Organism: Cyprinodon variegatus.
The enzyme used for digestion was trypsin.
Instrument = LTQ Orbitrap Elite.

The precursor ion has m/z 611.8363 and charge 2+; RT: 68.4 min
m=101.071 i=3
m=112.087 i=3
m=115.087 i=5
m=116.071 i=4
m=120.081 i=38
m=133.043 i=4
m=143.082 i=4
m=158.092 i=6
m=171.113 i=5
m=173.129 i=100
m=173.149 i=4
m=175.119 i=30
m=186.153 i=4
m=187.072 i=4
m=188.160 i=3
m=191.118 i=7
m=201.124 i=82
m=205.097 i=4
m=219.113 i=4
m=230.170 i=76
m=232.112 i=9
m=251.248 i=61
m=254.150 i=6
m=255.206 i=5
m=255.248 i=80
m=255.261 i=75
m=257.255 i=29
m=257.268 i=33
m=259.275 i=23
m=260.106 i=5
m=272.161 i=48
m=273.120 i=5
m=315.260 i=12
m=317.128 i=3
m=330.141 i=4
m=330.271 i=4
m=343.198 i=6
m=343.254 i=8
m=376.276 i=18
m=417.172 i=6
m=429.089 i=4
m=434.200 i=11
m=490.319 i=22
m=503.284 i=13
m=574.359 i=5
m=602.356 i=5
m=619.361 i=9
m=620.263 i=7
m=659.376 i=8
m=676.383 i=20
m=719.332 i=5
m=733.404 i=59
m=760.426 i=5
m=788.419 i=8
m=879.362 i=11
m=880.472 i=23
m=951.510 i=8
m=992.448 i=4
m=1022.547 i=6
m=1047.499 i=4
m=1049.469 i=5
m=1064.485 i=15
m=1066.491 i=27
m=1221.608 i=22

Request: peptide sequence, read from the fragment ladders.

A precursor at m/z 611.8363 with charge 2+ means a neutral mass of 1221.658 Da.

Take water plus a proton (19.018) as the start and read the y series from the C-terminus:
y1 376.276: +357.258 = K(+229.16)
y2 490.319: +114.043 = N
y3 619.361: +129.042 = E
y4 676.383: +57.022 = G
y5 733.404: +57.021 = G
y6 880.472: +147.068 = F
y7 951.510: +71.038 = A
y8 1022.547: +71.037 = A
Subtracting the last y ion from MH+: 200.12 = a gap that could be L/I + S, or T + V

b ladder (N-terminus first), start = proton (1.007):
b2 201.124: +200.117 = a gap that could be L/I + S, or T + V
b3 272.161: +71.037 = A
b4 343.198: +71.037 = A

The steps fix [gap 200.117]AAFGGENK(tmt), where a mass stands for residues that they leave open.

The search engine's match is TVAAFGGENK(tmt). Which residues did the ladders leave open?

TV accounts for the 200.117 gap (calc. 200.116).
Total: 1221.656 Da calculated, 1221.658 Da from the precursor.

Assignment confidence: near certain
Annotated peaks:
y1	376.28
y2	490.32
y3	619.36
y4	676.38
y5	733.40
y6	880.47
y7	951.51
y8	1022.55
b2	201.12
b3	272.16
b4	343.20
b3-H2O	254.15
a2	173.13
Imm-F	120.08
intact tag	230.17